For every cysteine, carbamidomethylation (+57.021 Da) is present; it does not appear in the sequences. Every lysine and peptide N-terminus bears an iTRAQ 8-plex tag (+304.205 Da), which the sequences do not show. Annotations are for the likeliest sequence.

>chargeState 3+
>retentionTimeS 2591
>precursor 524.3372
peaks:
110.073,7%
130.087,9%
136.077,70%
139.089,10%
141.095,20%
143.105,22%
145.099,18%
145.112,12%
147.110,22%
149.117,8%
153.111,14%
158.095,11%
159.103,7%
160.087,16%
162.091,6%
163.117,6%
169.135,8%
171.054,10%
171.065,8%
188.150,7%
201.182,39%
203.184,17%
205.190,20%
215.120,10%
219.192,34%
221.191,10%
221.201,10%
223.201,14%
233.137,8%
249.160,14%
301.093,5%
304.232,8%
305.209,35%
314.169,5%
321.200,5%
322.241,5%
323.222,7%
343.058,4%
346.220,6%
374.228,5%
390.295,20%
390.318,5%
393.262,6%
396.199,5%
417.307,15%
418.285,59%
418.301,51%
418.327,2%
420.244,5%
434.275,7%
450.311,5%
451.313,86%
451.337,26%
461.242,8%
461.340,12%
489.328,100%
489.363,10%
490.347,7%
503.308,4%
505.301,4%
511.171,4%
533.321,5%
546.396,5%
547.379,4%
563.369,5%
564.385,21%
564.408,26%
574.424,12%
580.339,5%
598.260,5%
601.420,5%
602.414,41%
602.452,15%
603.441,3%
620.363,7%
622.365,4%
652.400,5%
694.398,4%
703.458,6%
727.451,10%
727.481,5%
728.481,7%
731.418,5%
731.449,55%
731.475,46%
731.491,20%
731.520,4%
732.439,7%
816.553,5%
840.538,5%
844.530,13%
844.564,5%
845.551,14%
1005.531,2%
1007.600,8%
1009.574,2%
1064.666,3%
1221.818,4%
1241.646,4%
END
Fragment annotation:
451.313  y1
564.408  y2
727.451  y3
840.538  y4
418.301  b1
489.328  b2
602.414  b3
731.449  b4
844.530  b5
1007.600  b6
547.379  y2-NH3
1064.666  y6-H2O
533.321  y6-NH3^2+
390.295  a1
461.340  a2
574.424  a3
703.458  a4
314.169  internal-AIE
136.077  Imm-Y
305.209  cleaved tag
Leading candidate: IAIEIYLK
ID confidence: 0.99
Theoretical neutral mass: 1569.9955 Da | Precursor error: -3.7 ppm | Bond coverage: 7 of 7 | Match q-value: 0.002 | Protein: N-alpha-acetyltransferase 15, NatA auxiliary subunit (Naa15, Q80UM3) | Location: 560-567 | Protein's organism: Mus musculus

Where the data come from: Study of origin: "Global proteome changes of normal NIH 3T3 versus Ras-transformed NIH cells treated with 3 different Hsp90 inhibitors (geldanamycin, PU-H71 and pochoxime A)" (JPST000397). Species sampled: Mus musculus. The peptides result from digestion with trypsin. Note that the instrument was TripleTOF 5600.